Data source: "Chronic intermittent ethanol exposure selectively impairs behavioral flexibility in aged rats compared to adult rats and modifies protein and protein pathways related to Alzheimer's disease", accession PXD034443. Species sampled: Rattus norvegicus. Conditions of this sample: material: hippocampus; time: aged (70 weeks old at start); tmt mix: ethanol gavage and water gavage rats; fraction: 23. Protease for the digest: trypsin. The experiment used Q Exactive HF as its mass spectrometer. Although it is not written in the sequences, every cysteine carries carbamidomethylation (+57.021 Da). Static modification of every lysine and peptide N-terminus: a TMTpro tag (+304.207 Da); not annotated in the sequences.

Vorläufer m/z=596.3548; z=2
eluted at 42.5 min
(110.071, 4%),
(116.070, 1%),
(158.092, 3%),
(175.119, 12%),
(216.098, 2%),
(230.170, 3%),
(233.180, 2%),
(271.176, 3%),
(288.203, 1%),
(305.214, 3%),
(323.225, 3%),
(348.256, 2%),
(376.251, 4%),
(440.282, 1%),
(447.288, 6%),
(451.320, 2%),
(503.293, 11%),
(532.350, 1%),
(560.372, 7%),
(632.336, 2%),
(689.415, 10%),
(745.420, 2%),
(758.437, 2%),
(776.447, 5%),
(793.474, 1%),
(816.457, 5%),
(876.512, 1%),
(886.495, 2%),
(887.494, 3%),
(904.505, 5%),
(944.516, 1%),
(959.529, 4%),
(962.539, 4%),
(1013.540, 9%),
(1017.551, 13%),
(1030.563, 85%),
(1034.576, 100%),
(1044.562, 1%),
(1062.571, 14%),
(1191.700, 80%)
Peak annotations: 175.119: y1 +R | 288.203: y2 +L | 503.293: y4 +SQ | 632.336: y5 +E | 745.420: y6 +L | 816.457: y7 +A | 376.251: b1 +A | 447.288: b2 +A | 560.372: b3 +L | 689.415: b4 +E | 776.447: b5 +S | 904.505: b6 +Q | 158.092: y1-NH3 | 271.176: y2-NH3 | 758.437: b5-H2O | 886.495: b6-H2O | 348.256: a1 | 876.512: a6 | 1191.700: precursor | 305.214: cleaved tag
Candidates, best first:
1. AALESQLR (prob. 99%)
PTMs: only the fixed ones
Precursor error: +0.6 ppm
Bonds covered: 7 of 7
From protein: Citron rho-interacting kinase (Cit, E9PSL7)
Organism: Rattus norvegicus
Order not fixed by the main ion series: none